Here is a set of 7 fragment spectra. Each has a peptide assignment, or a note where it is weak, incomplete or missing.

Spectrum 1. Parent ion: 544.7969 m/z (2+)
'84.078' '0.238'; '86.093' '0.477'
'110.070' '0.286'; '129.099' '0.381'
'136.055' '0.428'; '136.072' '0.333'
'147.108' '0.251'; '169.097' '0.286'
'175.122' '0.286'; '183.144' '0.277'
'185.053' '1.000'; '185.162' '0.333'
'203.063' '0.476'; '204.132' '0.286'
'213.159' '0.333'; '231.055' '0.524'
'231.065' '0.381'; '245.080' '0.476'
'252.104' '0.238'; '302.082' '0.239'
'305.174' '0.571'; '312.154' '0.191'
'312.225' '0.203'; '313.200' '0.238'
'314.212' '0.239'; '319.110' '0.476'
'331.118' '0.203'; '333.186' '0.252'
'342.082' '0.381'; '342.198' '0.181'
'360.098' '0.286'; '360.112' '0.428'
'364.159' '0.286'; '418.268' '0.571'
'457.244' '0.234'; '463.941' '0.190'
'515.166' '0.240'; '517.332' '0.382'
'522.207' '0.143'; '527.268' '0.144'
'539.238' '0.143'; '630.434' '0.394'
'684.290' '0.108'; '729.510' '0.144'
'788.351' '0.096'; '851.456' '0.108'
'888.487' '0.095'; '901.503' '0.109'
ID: not identified

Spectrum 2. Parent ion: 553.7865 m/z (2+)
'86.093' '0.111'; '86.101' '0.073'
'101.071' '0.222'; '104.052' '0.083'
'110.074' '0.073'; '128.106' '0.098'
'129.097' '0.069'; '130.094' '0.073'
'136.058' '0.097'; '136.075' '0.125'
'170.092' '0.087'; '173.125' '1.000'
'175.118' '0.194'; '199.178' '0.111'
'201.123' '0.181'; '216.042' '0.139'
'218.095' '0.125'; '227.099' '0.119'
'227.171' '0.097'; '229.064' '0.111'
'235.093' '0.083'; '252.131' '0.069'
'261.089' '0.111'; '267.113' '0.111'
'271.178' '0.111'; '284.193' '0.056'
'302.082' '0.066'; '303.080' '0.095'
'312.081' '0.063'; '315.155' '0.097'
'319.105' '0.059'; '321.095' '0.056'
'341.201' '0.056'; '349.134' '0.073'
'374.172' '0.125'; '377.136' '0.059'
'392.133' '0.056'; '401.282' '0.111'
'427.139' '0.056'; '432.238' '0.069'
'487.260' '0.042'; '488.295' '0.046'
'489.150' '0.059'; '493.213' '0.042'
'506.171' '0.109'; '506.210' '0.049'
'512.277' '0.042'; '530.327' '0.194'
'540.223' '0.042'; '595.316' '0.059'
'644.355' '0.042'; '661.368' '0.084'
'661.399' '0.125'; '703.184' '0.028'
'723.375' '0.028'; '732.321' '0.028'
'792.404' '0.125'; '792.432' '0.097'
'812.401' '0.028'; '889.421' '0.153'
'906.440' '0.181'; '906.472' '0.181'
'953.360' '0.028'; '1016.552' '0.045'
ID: TVNMMELIR (confidence 95%)
Assignments: 86.093 = Imm-L/I, 104.052 = Imm-M, 173.125 = a2, 175.118 = y1, 201.123 = b2, 271.178 = y2-NH3, 374.172 = internal-MEL, 401.282 = y3, 506.171 = internal-NMME, 530.327 = y4, 661.368 = y5, 792.404 = y6, 889.421 = y7-NH3, 906.440 = y7

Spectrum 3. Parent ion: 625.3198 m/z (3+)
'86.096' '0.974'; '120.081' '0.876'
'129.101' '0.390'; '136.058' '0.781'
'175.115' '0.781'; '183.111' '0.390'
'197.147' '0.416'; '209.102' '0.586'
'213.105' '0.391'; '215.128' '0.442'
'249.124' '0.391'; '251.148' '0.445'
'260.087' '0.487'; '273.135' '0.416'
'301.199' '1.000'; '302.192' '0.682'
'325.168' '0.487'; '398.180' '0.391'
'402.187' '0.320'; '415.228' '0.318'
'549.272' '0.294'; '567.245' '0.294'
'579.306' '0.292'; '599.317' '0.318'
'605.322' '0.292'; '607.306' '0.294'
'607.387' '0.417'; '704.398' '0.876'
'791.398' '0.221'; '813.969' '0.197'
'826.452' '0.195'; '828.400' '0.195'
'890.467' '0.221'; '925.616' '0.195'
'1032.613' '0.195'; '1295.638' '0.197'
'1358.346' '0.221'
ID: unassigned

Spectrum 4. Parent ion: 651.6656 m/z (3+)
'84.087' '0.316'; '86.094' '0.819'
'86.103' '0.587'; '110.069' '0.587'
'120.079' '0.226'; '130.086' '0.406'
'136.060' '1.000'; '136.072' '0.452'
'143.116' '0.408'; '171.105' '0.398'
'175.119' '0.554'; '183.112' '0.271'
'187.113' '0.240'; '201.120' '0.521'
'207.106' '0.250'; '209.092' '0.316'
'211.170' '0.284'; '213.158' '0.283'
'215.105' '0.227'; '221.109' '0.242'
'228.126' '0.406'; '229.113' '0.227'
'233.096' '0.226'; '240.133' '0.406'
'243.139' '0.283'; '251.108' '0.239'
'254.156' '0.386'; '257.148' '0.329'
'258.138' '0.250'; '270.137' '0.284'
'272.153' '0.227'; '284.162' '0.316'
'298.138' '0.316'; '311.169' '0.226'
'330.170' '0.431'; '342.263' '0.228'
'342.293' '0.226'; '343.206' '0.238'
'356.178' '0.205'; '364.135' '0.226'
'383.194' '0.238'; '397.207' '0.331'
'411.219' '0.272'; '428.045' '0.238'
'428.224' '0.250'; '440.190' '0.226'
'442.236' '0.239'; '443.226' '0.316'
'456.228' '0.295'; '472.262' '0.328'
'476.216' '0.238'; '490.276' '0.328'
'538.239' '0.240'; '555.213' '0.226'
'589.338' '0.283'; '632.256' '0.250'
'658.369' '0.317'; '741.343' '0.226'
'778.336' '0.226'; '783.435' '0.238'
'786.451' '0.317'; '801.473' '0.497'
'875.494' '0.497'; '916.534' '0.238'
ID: unidentified

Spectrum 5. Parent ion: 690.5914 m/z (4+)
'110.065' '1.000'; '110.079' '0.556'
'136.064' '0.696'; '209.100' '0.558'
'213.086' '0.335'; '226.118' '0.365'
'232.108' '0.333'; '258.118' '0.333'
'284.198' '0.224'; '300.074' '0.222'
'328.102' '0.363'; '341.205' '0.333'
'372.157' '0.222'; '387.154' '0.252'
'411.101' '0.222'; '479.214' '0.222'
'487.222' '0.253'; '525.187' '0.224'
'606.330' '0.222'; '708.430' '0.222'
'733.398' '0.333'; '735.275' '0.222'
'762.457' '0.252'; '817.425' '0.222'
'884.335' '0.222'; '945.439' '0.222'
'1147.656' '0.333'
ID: no peptide assigned

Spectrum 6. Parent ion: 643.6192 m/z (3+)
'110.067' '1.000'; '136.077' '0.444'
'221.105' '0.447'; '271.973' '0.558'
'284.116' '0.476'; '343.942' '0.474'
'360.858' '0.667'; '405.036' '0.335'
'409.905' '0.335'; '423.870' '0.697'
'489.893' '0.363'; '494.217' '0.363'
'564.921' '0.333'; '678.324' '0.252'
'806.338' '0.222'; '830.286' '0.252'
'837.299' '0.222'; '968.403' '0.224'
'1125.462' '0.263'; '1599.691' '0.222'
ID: unidentified

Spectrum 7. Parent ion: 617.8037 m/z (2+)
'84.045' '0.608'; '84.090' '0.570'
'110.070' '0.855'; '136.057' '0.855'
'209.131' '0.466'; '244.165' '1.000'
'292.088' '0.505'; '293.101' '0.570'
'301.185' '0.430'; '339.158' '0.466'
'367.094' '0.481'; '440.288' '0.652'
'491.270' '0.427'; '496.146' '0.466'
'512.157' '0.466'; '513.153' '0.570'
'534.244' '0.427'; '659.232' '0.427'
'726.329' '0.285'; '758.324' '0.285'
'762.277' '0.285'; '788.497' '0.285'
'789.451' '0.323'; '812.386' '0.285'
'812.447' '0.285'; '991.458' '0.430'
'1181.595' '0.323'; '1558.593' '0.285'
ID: unknown

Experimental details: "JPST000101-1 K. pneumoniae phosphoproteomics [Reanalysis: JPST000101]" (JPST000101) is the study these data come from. The origin of the sample is Klebsiella pneumoniae. The protein sample was treated with trypsin for digestion. The data come from TripleTOF 5600.